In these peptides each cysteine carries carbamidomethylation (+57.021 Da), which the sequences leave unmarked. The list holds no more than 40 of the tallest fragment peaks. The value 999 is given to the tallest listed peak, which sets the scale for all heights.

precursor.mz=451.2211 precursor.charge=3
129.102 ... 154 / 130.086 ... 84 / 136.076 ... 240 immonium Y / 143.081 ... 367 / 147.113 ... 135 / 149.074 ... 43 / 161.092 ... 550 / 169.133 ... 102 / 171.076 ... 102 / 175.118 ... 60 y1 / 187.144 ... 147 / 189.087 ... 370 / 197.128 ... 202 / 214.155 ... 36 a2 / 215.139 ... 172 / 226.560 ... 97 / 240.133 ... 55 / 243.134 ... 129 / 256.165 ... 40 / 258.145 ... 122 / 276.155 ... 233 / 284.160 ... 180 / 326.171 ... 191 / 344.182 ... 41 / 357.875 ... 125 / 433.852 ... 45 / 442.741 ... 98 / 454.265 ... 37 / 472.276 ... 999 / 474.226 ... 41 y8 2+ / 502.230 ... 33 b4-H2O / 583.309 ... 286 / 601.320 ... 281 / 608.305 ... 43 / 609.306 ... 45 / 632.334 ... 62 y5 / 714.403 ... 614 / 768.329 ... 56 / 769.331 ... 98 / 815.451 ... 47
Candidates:
* QLYDAEEEAKR (confidence 75%)
* ELTVTRSECEK (confidence 10%)
* none of these (confidence 15%)
Neutral mass: 1350.641 Da

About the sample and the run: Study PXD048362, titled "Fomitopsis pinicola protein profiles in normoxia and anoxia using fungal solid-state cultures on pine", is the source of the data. Species of origin: Fomitopsis pinicola. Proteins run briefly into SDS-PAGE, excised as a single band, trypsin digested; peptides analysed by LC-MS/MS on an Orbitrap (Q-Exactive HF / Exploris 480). The digesting enzyme was trypsin. Note that the instrument was Orbitrap Exploris 480.